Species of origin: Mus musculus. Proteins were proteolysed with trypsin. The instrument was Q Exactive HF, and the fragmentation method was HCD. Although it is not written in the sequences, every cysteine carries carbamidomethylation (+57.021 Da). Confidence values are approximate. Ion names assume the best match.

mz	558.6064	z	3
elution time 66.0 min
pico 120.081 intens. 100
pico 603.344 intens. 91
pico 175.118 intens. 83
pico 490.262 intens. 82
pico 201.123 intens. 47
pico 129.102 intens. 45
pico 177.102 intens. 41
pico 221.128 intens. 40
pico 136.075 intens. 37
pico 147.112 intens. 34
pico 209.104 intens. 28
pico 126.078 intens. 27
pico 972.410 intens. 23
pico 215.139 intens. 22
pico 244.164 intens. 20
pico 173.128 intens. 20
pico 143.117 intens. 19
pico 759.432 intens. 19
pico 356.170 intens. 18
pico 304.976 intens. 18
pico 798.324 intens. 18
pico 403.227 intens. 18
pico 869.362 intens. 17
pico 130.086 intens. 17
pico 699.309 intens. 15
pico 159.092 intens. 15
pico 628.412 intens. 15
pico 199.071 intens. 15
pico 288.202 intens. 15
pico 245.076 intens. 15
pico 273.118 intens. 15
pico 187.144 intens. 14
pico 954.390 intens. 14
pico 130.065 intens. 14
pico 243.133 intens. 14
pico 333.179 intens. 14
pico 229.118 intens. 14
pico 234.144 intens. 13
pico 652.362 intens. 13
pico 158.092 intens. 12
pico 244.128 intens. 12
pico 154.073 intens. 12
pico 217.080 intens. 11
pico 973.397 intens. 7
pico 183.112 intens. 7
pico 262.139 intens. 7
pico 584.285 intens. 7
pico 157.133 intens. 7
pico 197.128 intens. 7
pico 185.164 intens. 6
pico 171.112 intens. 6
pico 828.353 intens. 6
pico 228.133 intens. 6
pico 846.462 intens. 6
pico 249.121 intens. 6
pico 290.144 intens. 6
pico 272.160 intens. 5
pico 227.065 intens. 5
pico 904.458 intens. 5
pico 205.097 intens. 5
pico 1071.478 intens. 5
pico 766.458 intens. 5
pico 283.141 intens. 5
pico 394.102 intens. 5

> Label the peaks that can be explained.
175.118 y1+ +R, 290.144 y2+ +D, 403.227 y3+ +L, 490.262 y4+ +S, 603.344 y5+ +L, 759.432 y7+ +GV, 846.462 y8+ +S, 209.104 b2+ +AH, 356.170 b3+ +F, 584.285 b5+ +N[+0.9840]L, 699.309 b6+ +D, 828.353 b7+ +E, 972.410 b9+ +SG, 1071.478 b10+ +V, 158.092 y1-NH3+, 273.118 y2-NH3+, 954.390 b9-H2O+, 173.128 internal LS-CO, 183.112 internal LS-H2O, 199.071 internal ES-H2O, 201.123 internal LS, 217.080 internal ES, 227.065 internal DE-H2O, 229.118 internal N[+0.9840]L, 244.128 internal SGV, 245.076 internal DE, 120.081 Imm-F

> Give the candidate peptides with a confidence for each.
AHFN[+0.9840]LDESGVLSLDR (0.95)